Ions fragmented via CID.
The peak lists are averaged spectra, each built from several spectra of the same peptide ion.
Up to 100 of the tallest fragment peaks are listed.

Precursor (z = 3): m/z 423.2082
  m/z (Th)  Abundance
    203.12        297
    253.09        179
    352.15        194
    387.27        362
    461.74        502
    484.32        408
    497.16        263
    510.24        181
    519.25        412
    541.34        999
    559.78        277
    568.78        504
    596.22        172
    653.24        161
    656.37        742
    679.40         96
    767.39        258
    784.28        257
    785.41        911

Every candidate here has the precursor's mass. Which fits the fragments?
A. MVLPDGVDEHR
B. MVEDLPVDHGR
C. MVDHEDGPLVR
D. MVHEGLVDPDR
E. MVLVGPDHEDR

Choose C, MVDHEDGPLVR.

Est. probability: 99%
Fragment ions: 541.34 -> y5 | 785.41 -> y7 | 656.37 -> y6 | 568.78 -> y10(2+) | 461.74 -> y8(2+) | 519.25 -> y9(2+) | 484.32 -> y4 | 387.27 -> y3 | 203.12 -> a2 | 559.78 -> y10-H2O(2+) | 497.16 -> int. DHED | 767.39 -> y7-H2O | 784.28 -> b7 | 352.15 -> int. VDH | 510.24 -> y9-H2O(2+) | 253.09 -> int. DH